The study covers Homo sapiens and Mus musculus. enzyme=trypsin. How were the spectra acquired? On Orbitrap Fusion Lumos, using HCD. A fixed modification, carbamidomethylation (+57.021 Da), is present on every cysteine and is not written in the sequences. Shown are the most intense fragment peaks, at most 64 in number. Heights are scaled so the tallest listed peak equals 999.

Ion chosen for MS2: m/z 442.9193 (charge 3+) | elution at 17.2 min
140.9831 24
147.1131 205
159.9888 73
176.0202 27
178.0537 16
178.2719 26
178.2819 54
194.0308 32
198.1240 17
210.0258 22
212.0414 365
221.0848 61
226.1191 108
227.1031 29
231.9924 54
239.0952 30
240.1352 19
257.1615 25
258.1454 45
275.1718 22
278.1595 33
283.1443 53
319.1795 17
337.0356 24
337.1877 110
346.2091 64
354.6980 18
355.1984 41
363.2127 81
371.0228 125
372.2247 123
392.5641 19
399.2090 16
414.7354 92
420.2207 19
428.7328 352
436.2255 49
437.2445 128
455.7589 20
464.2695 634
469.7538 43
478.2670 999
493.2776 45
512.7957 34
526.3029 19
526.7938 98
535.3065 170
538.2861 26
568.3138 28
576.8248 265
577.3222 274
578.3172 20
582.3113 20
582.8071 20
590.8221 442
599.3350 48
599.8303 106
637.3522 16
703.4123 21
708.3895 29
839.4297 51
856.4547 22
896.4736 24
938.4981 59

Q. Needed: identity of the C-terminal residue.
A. Lysine, written K.

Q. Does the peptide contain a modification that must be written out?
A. No, none to report.

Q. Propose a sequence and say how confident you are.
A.
* RNQRVAMVPQK 99%

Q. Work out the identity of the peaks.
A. 147.11 is y1; 198.12 is PQ-CO internal; 226.12 is PQ internal; 257.16 is y2-H2O; 258.15 is y2-NH3; 275.17 is y2; 278.16 is b4(2+); 319.18 is b5-NH3(2+); 337.19 is y6(2+); 354.70 is b6-NH3(2+); 355.20 is y3-NH3; 363.21 is b6(2+); 372.22 is y3; 399.21 is b3; 420.22 is b7-NH3(2+); 428.73 is b7(2+); 437.24 is p-NH3(3+); 469.75 is b8-NH3(2+); 478.27 is b8(2+); 526.79 is b9(2+); 538.29 is b4-NH3; 582.31 is b10-NH3(2+); 590.82 is b10(2+); 637.35 is b5-NH3; 708.39 is b6-NH3; 839.43 is b7-NH3; 856.45 is b7; 938.50 is b8-NH3

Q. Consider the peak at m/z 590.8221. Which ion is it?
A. m/z 590.8221 is b10(2+): the first 10 residues (RNQRVAMVPQ), charge 2+.

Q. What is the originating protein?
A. Protein lin-9 homolog (LIN9, Q5TKA1, Homo sapiens), residues 79 to 89.

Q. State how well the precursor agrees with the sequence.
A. The m/z should be 442.9190 in theory, so the error is +0.8 ppm.